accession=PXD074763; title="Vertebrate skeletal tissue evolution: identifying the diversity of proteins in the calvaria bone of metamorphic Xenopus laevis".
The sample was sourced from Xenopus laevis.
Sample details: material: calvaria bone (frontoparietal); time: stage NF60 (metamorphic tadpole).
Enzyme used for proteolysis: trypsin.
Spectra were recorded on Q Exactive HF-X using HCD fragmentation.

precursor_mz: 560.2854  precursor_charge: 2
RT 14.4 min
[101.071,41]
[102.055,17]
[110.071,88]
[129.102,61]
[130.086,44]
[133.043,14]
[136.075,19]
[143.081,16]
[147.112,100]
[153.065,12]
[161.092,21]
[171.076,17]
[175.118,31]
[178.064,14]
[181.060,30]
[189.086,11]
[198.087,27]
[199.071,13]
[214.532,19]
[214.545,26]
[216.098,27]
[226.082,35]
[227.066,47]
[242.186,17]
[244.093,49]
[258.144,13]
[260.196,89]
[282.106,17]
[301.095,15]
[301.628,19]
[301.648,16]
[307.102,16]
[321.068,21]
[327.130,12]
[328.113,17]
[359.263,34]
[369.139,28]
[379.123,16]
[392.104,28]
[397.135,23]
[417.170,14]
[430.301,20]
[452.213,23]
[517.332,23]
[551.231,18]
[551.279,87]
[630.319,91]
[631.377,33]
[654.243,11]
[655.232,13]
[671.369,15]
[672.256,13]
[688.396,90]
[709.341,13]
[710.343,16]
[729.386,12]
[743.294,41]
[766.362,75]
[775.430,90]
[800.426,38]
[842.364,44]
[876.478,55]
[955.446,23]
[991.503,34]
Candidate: QDTSGNSAVLK
Assignment confidence: 99%
Monoisotopic mass: 1118.5568 Da; Intensity explained: 59%; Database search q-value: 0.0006; Order taken from the database: none
Explained peaks:
[101.071,41] [a(1)]
[102.055,17] [unassigned]
[110.071,88] [unassigned]
[129.102,61] [y(1)-H2O]
[130.086,44] [y(1)-NH3]
[133.043,14] [unassigned]
[136.075,19] [unassigned]
[143.081,16] [unassigned]
[147.112,100] [y(1)]
[153.065,12] [unassigned]
[161.092,21] [int(TS-CO)]
[171.076,17] [int(TS-H2O)]
[175.118,31] [unassigned]
[178.064,14] [unassigned]
[181.060,30] [unassigned]
[189.086,11] [int(TS)]
[198.087,27] [unassigned]
[199.071,13] [unassigned]
[214.532,19] [unassigned]
[214.545,26] [unassigned]
[216.098,27] [a(2)]
[226.082,35] [b(2)-H2O]
[227.066,47] [b(2)-NH3]
[242.186,17] [y(2)-H2O]
[244.093,49] [b(2)]
[258.144,13] [int(SAV)]
[260.196,89] [y(2)]
[282.106,17] [unassigned]
[301.095,15] [unassigned]
[301.628,19] [unassigned]
[301.648,16] [unassigned]
[307.102,16] [unassigned]
[321.068,21] [unassigned]
[327.130,12] [b(3)-H2O]
[328.113,17] [b(3)-NH3]
[359.263,34] [y(3)]
[369.139,28] [unassigned]
[379.123,16] [unassigned]
[392.104,28] [unassigned]
[397.135,23] [unassigned]
[417.170,14] [unassigned]
[430.301,20] [y(4)]
[452.213,23] [unassigned]
[517.332,23] [y(5)]
[551.231,18] [unassigned]
[551.279,87] [p-H2O(2+)]
[630.319,91] [unassigned]
[631.377,33] [y(6)]
[654.243,11] [unassigned]
[655.232,13] [unassigned]
[671.369,15] [y(7)-NH3]
[672.256,13] [b(7)-H2O]
[688.396,90] [y(7)]
[709.341,13] [unassigned]
[710.343,16] [unassigned]
[729.386,12] [unassigned]
[743.294,41] [b(8)-H2O]
[766.362,75] [unassigned]
[775.430,90] [y(8)]
[800.426,38] [unassigned]
[842.364,44] [b(9)-H2O]
[876.478,55] [y(9)]
[955.446,23] [b(10)-H2O]
[991.503,34] [y(10)]